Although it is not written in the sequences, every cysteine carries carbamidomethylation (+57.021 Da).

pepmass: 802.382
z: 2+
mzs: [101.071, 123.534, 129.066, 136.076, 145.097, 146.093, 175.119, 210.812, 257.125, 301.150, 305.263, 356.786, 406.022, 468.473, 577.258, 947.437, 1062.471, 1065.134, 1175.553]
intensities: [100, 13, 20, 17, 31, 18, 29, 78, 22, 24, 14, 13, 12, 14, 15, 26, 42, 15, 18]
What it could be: {"TAQQIDQLESEADR": "90%"}
Elemental formula: C64H106N20O28
Monoisotopic mass: 1602.7485 Da
Share of listed intensity explained: 55%
Backbone bonds with an ion: 6 of 13
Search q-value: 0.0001
Source protein: DUF47 domain-containing protein (H16_A2274, Q0K9F0)
Measured neutral mass: 1602.749 Da
Matched peaks:
m/z 101.071: Q immonium
m/z 145.097: a2
m/z 175.119: y1
m/z 301.150: b3
m/z 577.258: y5
m/z 947.437: y8
m/z 1062.471: y9
m/z 1175.553: y10

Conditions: Organism: Cupriavidus necator H16. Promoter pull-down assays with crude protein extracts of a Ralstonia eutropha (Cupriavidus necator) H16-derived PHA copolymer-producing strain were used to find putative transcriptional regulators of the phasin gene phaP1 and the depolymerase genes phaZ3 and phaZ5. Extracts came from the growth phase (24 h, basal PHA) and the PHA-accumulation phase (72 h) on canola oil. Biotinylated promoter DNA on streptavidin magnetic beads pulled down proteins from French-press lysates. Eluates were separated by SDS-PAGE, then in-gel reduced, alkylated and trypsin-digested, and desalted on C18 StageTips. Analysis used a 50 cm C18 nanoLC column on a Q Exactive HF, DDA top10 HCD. The sample: strain: Re2058/pCB113 (derived from H16); material: promoter pull-down eluate from crude protein extract; medium: mineral salts medium with canola oil and urea; treatment: promoter DNA pull-down. enzyme=trypsin. Instrument = Q Exactive HF. Note that fragments of known charge are reported as if singly charged.